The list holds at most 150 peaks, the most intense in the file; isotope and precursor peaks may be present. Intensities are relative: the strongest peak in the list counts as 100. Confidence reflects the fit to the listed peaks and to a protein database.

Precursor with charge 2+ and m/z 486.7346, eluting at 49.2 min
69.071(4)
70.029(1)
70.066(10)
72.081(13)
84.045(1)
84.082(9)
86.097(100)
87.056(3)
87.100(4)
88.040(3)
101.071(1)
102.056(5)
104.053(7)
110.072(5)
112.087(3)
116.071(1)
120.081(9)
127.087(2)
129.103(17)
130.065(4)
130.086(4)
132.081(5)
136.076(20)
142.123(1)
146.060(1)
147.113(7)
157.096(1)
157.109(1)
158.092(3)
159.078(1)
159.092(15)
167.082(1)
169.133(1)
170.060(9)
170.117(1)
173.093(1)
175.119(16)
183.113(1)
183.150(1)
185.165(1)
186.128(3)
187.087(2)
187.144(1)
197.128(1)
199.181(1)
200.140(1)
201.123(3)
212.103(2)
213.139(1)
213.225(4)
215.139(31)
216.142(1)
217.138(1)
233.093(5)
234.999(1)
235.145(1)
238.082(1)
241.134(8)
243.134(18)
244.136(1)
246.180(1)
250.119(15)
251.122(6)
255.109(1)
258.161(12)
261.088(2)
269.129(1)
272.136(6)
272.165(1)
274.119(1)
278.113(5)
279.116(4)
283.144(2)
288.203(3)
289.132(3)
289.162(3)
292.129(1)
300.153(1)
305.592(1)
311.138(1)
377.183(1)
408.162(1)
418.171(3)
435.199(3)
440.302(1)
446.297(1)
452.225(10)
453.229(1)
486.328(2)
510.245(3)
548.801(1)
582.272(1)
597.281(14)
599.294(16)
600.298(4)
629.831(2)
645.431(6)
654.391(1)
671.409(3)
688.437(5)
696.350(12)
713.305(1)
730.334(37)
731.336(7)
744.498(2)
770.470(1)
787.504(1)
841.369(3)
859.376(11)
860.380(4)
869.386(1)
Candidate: IEMFYNR
How sure: 99%
Competing matches: none
Molecular formula: C44H65N11O12S | Precursor error: +1.2 ppm | Explained intensity: 61% | Backbone bonds with an ion: 6 of 6 | Residues whose order the peaks leave open: none
Fragment assignments: {"84.045": "immonium E-H2O", "86.097": "immonium L/I", "87.056": "immonium N", "87.100": "immonium L/I M+1", "102.056": "immonium E", "104.053": "immonium M", "112.087": "immonium R-NH3", "120.081": "immonium F", "136.076": "immonium Y", "157.109": "y1-H2O+", "158.092": "y1-NH3+", "175.119": "y1+", "215.139": "a2+", "216.142": "a2+ M+1", "233.093": "int EM-CO", "243.134": "b2+", "244.136": "b2+ M+1", "250.119": "int YN-CO", "251.122": "int MF-CO", "261.088": "int EM", "272.136": "y2-NH3+", "278.113": "int YN", "279.116": "int MF", "283.144": "int FY-CO", "289.162": "y2+", "300.153": "y4++", "311.138": "int FY", "435.199": "y3-NH3+", "452.225": "y3+", "453.229": "y3+ M+1", "582.272": "y4-NH3+", "599.294": "y4+", "600.298": "y4+ M+1", "713.305": "y5-NH3+", "730.334": "y5+", "731.336": "y5+ M+1", "841.369": "y6-H2O+", "859.376": "y6+", "860.380": "y6+ M+1"}

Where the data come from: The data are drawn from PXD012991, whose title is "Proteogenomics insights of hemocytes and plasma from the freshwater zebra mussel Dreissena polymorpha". Sample: Dreissena polymorpha. Digestion enzyme: trypsin. Acquired on Q Exactive.